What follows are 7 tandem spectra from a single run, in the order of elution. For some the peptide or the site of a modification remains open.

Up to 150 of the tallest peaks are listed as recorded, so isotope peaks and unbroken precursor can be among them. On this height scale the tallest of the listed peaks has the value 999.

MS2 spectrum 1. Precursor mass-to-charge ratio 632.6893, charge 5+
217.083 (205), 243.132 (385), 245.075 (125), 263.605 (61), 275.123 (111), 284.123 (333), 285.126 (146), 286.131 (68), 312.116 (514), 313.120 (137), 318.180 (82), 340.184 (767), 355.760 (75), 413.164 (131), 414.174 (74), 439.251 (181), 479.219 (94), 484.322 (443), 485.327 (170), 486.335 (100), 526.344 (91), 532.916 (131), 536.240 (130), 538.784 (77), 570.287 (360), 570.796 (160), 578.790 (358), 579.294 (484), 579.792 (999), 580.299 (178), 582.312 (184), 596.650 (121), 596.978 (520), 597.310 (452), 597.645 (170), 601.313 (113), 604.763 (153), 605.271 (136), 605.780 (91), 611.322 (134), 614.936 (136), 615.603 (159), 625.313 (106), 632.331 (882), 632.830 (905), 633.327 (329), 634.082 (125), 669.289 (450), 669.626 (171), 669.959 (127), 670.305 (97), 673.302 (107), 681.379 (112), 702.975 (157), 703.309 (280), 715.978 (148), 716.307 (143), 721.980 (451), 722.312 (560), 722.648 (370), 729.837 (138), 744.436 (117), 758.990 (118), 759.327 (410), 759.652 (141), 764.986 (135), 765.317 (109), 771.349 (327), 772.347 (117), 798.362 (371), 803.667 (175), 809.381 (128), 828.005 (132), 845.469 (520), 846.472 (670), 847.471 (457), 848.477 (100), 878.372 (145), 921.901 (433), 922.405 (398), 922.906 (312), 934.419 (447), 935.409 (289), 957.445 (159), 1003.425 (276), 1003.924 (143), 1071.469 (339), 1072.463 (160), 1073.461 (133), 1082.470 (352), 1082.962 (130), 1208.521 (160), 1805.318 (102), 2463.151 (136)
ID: IEPLEVADEGTYSC[Carbamidomethyl]HLHHHYC[Carbamidomethyl]GLHER - 0.99
Backbone bonds with an ion: 18 of 25
Protein match: Matrix remodeling-associated protein 8 (MXRA8, Q9BRK3)
Taxon: Homo sapiens
Peak assignments: 243.132 [b2]; 340.184 [b3]; 439.251 [PLEV internal]; 536.240 [y8++]; 582.312 [b5]; 604.763 [y9++]; 611.322 [y5]; 614.936 [y14+++]; 625.313 [PLEVAD internal]; 669.289 [y15+++]; 669.626 [y15+++ M+1]; 669.959 [y15+++ M+2]; 673.302 [y10++]; 681.379 [b6]; 702.975 [y16+++]; 703.309 [y16+++ M+1]; 721.980 [y17+++]; 722.312 [y17+++ M+1]; 722.648 [y17+++ M+2]; 729.837 [y11++]; 764.986 [y18+++]; 765.317 [y18+++ M+1]; 771.349 [y6]; 772.347 [y6 M+1]; 798.362 [y12++]; 878.372 [y13++]; 921.901 [y14++]; 922.405 [y14++ M+1]; 922.906 [y14++ M+2]; 934.419 [y7]; 1003.425 [y15++]; 1003.924 [y15++ M+1]; 1071.469 [y8]; 1082.470 [y17++]; 1082.962 [y17++ M+1]; 1208.521 [y9]

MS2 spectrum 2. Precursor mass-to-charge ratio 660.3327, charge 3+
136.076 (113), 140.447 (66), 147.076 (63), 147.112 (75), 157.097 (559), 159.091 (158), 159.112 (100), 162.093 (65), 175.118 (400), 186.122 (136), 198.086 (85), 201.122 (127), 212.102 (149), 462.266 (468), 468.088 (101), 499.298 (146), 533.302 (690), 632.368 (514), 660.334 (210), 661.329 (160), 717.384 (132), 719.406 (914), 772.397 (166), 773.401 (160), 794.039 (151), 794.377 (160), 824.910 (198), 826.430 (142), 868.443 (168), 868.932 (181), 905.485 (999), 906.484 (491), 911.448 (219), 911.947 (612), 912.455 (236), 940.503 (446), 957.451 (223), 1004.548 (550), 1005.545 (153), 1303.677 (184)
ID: GVSSSQEN[Deamidated]GKVWSVASTVR - 0.85; else GVSSSQ[Deamidated]ENGKVWSVASTVR - 0.10
The fragments leave the site open.
Backbone bonds with an ion: 11 of 18
Protein match: Cell adhesion molecule 4 (CADM4, Q8NFZ8)
Taxon: Homo sapiens
Peak assignments under the best match: 157.097 [b2]; 159.091 [imm. W]; 175.118 [y1]; 186.122 [GK internal]; 201.122 [TV internal]; 462.266 [y4]; 533.302 [y5]; 632.368 [y6]; 660.334 [precursor+++]; 717.384 [y13++]; 719.406 [y7]; 772.397 [y14-H2O++]; 824.910 [y15++]; 868.443 [y16++]; 905.485 [y8]; 906.484 [y8 M+1]; 911.947 [y17++]; 912.455 [y17++ M+1]; 1004.548 [y9]; 1005.545 [y9 M+1]

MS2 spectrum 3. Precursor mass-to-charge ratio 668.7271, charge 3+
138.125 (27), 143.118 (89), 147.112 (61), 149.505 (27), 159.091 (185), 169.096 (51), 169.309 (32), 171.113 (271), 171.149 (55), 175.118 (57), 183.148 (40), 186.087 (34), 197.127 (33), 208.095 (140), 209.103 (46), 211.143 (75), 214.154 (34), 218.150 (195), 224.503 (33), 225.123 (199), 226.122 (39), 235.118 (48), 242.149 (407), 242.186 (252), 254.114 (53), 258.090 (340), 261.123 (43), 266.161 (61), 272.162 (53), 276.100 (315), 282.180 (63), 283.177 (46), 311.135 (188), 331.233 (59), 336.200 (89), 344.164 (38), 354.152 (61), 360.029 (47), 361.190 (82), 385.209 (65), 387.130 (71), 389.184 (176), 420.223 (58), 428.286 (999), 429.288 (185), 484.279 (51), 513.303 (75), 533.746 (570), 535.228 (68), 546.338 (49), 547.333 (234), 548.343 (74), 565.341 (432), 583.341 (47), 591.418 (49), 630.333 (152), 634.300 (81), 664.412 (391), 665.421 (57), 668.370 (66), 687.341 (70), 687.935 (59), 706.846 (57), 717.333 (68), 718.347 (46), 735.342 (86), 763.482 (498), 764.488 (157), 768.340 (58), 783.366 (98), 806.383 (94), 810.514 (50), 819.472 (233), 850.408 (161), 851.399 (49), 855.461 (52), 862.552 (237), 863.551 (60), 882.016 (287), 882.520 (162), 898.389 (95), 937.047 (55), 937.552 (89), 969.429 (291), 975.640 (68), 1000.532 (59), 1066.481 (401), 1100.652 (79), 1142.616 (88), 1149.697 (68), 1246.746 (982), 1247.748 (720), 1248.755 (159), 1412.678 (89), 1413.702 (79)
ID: LQGSMLKPSSLVVVHPLAK - 0.99
Backbone bonds with an ion: 13 of 18
Protein match: Pro-epidermal growth factor (EGF, P01133)
Taxon: Homo sapiens
Peak assignments: 147.112 [y1]; 183.148 [PL-CO internal]; 186.087 [QG internal]; 211.143 [PL internal]; 214.154 [a2]; 218.150 [y2]; 225.123 [b2-NH3]; 235.118 [HP internal]; 242.149 [b2]; 242.186 [LK internal]; 258.090 [GSM-H2O internal]; 276.100 [GSM internal]; 282.180 [PLA internal]; 283.177 [y5++]; 331.233 [y3]; 336.200 [VVH internal]; 385.209 [PSSL internal]; 389.184 [GSML internal]; 428.286 [y4]; 429.288 [y4 M+1]; 484.279 [PSSLV internal]; 565.341 [y5]; 583.341 [PSSLVV internal]; 630.333 [b6]; 664.412 [y6]; 665.421 [y6 M+1]; 687.935 [y13++]; 763.482 [y7]; 764.488 [y7 M+1]; 855.461 [b8]; 862.552 [y8]; 863.551 [y8 M+1]; 882.016 [y17++]; 882.520 [y17++ M+1]; 937.047 [y18-H2O++]; 937.552 [y18-H2O++ M+1]; 975.640 [y9]; 1142.616 [b11]; 1149.697 [y11]; 1246.746 [y12]; 1247.748 [y12 M+1]; 1248.755 [y12 M+2]

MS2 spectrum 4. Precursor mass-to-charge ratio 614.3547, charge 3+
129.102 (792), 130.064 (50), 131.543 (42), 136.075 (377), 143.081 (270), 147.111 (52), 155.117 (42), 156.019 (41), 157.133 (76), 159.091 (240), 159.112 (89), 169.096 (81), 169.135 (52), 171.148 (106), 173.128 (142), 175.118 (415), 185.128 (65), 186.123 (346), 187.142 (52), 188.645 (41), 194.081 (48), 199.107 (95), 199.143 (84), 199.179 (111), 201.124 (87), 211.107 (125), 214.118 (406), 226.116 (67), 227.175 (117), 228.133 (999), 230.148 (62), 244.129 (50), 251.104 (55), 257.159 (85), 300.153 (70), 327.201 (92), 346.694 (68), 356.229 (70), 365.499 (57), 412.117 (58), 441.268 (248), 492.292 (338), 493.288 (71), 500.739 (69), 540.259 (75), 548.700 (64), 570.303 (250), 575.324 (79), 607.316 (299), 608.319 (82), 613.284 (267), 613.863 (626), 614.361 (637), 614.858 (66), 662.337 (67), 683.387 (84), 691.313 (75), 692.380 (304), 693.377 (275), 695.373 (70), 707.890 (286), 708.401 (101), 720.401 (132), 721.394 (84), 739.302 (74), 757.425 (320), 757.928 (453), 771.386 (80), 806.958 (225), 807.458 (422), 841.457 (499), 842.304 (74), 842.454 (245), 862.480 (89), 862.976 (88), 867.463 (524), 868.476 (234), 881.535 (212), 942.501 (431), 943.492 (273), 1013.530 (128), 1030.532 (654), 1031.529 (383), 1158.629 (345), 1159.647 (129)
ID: VQVVAGKKYFIDFVAR at M+1 - 0.90
Backbone bonds with an ion: 10 of 15
Protein match: Kininogen-1 (KNG1, P01042)
Taxon: Homo sapiens
Peak assignments: 136.075 [imm. Y]; 175.118 [y1]; 211.107 [b2-NH3]; 228.133 [b2]; 257.159 [AGK internal]; 327.201 [b3]; 356.229 [VAGK internal]; 492.292 [y4]; 607.316 [y5]; 608.319 [y5 M+1]; 707.890 [y12++]; 720.401 [y6]; 757.425 [y13++]; 757.928 [y13++ M+1]; 806.958 [y14++]; 807.458 [y14++ M+1]; 862.480 [y15-NH3++]; 862.976 [y15-NH3++ M+1]; 867.463 [y7]; 1030.532 [y8]; 1031.529 [y8 M+1]; 1158.629 [y9]

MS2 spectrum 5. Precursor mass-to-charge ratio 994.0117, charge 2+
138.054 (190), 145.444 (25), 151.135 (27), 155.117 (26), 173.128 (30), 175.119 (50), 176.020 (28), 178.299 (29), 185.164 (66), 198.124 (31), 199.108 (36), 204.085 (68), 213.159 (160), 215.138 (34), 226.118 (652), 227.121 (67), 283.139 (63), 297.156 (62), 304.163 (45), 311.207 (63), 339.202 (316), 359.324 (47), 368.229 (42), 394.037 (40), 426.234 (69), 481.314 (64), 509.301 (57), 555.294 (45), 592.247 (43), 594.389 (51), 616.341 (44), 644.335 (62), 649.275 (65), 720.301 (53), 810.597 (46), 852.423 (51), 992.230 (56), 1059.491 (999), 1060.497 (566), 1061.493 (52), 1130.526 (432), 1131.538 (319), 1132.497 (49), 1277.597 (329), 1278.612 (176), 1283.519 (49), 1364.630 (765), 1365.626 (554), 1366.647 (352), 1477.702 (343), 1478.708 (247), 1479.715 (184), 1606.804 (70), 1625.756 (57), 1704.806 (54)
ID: VLAPQISFAPEIASEEER at M+1 - 0.90
Backbone bonds with an ion: 9 of 17
Protein match: Ribosyldihydronicotinamide dehydrogenase [quinone] (NQO2, P16083)
Taxon: Homo sapiens
Peak assignments: 175.119 [y1]; 185.164 [a2]; 198.124 [PQ-CO internal]; 213.159 [b2]; 226.118 [PQ internal]; 227.121 [PQ internal M+1]; 297.156 [APQ internal]; 304.163 [y2]; 339.202 [PQI internal]; 426.234 [PQIS internal]; 481.314 [a5]; 509.301 [b5]; 644.335 [PQISFA internal]; 649.275 [y5]; 1059.491 [y9]; 1060.497 [y9 M+1]; 1061.493 [y9 M+2]; 1130.526 [y10]; 1131.538 [y10 M+1]; 1277.597 [y11]; 1364.630 [y12]; 1365.626 [y12 M+1]; 1477.702 [y13]; 1478.708 [y13 M+1]; 1479.715 [y13 M+2]

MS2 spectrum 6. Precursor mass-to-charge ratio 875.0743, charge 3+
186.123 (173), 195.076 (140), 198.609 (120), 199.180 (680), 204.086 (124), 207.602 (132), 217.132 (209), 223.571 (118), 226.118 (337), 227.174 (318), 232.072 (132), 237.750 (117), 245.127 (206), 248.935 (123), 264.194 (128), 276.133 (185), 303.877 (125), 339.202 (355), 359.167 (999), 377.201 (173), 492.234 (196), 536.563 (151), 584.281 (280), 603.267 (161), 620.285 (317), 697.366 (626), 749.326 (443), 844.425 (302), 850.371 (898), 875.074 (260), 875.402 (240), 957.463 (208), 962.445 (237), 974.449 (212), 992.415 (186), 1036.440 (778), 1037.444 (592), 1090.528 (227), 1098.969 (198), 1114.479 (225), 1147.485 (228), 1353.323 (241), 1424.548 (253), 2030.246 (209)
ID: LLPFNPQLFQNNC[Carbamidomethyl]GETEQDTEK at M+1 - 0.55; else LLPFN[Deamidated]PQLFQNNC[Carbamidomethyl]GETEQDTEK - 0.15; else LLPFNPQ[Deamidated]LFQNNC[Carbamidomethyl]GETEQDTEK - 0.10; else LLPFNPQLFQ[Deamidated]NNC[Carbamidomethyl]GETEQDTEK - 0.05
Protein match: Endonuclease domain-containing 1 protein (ENDOD1, O94919)
Taxon: Homo sapiens
Peak assignments under the best match: 199.180 [a2]; 227.174 [b2]; 339.202 [PQL internal]; 359.167 [PFN internal]; 377.201 [y3]; 492.234 [y4]; 584.281 [PFNPQ internal]; 620.285 [y5]; 697.366 [PFNPQL internal]; 749.326 [y6]; 850.371 [y7]; 1036.440 [y9]; 1037.444 [y9 M+1]; 1424.548 [y12]

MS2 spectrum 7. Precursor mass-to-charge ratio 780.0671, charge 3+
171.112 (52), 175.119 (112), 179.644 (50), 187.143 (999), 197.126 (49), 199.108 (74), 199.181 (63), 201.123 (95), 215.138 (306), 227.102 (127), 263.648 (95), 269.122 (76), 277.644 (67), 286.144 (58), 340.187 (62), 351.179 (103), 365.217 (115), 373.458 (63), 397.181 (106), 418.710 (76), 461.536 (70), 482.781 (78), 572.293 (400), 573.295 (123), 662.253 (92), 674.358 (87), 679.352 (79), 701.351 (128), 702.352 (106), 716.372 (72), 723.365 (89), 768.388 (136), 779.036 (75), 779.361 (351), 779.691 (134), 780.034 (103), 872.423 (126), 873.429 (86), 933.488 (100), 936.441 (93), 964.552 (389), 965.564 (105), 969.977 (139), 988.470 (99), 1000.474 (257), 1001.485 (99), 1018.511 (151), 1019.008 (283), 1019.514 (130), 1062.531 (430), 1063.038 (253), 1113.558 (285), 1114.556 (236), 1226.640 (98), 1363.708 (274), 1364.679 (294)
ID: TLSPGNQLYHLIQNWPHYR at M+1 - 0.65; else TLSPGN[Deamidated]QLYHLIQNWPHYR - 0.15; else TLSPGNQ[Deamidated]LYHLIQNWPHYR - 0.10
Protein match: Peptidoglycan recognition protein 1 (PGLYRP1, O75594)
Taxon: Homo sapiens
Peak assignments under the best match: 175.119 [y1]; 187.143 [a2]; 197.126 [b2-H2O]; 201.123 [LS internal]; 215.138 [b2]; 269.122 [PGN internal]; 397.181 [PGNQ internal]; 572.293 [y4]; 573.295 [y4 M+1]; 872.423 [y6]; 873.429 [y6 M+1]; 969.977 [y15++]; 1000.474 [y7]; 1001.485 [y7 M+1]; 1018.511 [y16++]; 1019.008 [y16++ M+1]; 1019.514 [y16++ M+2]; 1113.558 [y8]; 1114.556 [y8 M+1]; 1226.640 [y9]; 1363.708 [y10]

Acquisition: Sampled organism(s): Homo sapiens. Urine proteins processed on an MStern blot membrane plate, digested, analysed by LC-MS/MS on a Q Exactive with a 75 min gradient in DDA mode, 4 ul injection. Experimental condition: material: urine; method: MStern blot, Q Exactive, 75 min gradient, DDA. Digestion enzyme: trypsin. Fragmented using HCD.